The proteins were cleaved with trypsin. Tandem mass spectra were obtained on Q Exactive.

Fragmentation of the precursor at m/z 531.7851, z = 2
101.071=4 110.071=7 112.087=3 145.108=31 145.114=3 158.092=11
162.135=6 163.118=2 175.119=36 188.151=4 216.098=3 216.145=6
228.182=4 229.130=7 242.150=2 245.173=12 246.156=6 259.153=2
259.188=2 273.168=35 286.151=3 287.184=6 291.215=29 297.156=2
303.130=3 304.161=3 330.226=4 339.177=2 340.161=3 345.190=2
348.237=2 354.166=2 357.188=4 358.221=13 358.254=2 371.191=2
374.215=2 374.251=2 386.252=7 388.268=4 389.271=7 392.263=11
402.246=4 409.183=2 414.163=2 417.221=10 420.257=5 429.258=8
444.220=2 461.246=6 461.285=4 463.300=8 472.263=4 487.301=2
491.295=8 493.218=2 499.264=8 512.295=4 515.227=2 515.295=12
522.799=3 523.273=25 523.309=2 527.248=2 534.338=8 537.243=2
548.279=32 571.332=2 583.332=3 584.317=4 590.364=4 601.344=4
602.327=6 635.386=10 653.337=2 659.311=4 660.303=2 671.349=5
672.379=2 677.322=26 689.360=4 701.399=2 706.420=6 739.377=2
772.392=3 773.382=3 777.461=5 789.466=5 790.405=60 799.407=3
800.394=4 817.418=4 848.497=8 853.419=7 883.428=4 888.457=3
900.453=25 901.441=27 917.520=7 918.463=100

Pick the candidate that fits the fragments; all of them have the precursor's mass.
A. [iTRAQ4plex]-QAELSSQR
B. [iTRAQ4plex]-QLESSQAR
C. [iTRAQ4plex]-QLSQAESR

Answer: B

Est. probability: 0.99
Peaks accounted for:
m/z 175.119: y1
m/z 246.156: y2
m/z 374.215: y3
m/z 461.246: y4
m/z 548.279: y5
m/z 677.322: y6
m/z 790.405: y7
m/z 273.168: b1
m/z 386.252: b2
m/z 515.295: b3
m/z 602.327: b4
m/z 689.360: b5
m/z 817.418: b6
m/z 888.457: b7
m/z 158.092: y1-NH3
m/z 229.130: y2-NH3
m/z 357.188: y3-NH3
m/z 444.220: y4-NH3
m/z 659.311: y6-H2O
m/z 772.392: y7-H2O
m/z 773.382: y7-NH3
m/z 584.317: b4-H2O
m/z 671.349: b5-H2O
m/z 799.407: b6-H2O
m/z 800.394: b6-NH3
m/z 245.173: a1
m/z 358.254: a2
m/z 487.301: a3
m/z 523.273: precursor-NH3++
m/z 216.098: internal-SQ
m/z 303.130: internal-SSQ
m/z 101.071: Imm-Q
m/z 112.087: Imm-R-NH3
m/z 145.108: intact tag